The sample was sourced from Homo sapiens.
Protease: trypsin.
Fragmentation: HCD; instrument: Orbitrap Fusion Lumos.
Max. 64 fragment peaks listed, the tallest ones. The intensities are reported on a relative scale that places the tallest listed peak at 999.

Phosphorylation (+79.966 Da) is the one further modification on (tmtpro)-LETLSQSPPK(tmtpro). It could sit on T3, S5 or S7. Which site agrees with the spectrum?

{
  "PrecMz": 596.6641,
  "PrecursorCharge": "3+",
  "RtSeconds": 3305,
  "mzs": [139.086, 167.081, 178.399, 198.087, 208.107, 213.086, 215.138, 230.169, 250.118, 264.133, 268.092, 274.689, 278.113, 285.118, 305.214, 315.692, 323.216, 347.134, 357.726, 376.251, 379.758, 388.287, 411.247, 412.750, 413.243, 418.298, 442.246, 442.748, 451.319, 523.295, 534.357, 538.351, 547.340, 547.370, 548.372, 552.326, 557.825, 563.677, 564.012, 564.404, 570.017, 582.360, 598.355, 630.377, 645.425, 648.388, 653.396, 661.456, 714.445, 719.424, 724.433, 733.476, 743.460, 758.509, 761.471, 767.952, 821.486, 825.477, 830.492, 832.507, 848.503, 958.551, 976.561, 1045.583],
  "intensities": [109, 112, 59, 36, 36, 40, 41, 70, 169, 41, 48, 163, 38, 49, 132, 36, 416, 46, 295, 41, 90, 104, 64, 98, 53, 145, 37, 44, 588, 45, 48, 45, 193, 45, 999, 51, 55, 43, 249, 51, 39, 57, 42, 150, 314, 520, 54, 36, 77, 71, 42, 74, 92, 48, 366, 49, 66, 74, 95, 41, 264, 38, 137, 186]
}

S7 fits b5 at 848.503 and b6 at 976.561; the alternative, S5, fails to. Evidence: b3 at 648.388, b4 at 761.471 and b5 at 848.503. Fits S7. Does not fit T3. Site: S7. Peptide: (tmtpro)-LETLSQS(ph)PPK(tmtpro).

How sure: 0.99
What each peak is:
y1	451.32
y2	548.37
y2 2+	274.69
y3	645.43
y3 2+	323.22
b1	418.30
b2	547.34
b3	648.39
b4	761.47
b5	848.50
b6	976.56
y4-H3PO4	714.45
y4-H3PO4 2+	357.73
b3-H2O	630.38
b4-H2O	743.46
b5-H2O	830.49
b6-H2O	958.55
b7-H3PO4	1045.58
a4	733.48
internal TL	215.14
tag ion	305.21